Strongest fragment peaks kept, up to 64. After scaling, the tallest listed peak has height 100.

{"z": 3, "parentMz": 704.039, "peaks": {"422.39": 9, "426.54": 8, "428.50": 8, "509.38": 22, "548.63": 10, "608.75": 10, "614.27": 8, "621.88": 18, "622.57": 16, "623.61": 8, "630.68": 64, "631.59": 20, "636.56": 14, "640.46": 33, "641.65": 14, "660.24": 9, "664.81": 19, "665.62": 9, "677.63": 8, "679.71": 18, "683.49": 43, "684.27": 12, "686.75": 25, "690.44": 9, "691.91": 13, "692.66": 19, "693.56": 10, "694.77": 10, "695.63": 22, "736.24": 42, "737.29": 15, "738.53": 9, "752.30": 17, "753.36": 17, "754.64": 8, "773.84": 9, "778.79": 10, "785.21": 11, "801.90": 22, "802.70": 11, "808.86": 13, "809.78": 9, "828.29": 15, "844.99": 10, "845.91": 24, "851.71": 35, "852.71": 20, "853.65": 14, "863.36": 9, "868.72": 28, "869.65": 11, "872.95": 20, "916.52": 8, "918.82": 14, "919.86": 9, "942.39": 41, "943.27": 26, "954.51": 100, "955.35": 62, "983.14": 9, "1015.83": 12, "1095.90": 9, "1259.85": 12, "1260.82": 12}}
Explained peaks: 630.68 [y(11)++] | 736.24 [b(14)++] | 942.39 [y(18)++] | 851.71 [b(9)] | 640.46 [y(6)] | 868.72 [y(8)] | 801.90 [b(15)++] | 509.38 [y(5)] | 852.71 [b(9) 13C] | 679.71 [b(13)++] | 753.36 [y(7)] | 641.65 [y(6) 13C] | 918.82 [b(17)++] | 1259.85 [y(11)] | 869.65 [y(8) 13C] | 844.99 [b(16)++] | 548.63 [b(11)++] | 1095.90 [b(11)] | 422.39 [y(4)] | 426.54 [b(9)++]
Candidate sequences:
  KVPAGLGDLPFFDLMSFAGK [near certain]
Modified residues: none | Chemical formula: C100H152N22O26S | Calculated monoisotopic mass: 2109.0969 Da | Bond coverage: 9 of 19 | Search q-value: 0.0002

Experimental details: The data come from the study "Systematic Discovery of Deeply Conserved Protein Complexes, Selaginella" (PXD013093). The material is from Selaginella moellendorffii. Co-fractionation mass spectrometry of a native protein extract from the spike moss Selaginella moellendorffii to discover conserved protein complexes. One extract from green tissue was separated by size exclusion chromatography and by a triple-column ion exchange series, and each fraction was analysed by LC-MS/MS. Sample conditions: run type: fraction series; material: green tissue; extract: native protein extract, size exclusion chromatography; fraction: SEC fraction 23. Proteins were cut into peptides with trypsin. Instrument for these spectra: Orbitrap Fusion Lumos. MS2 resolution: low (0.5 m/z tolerance).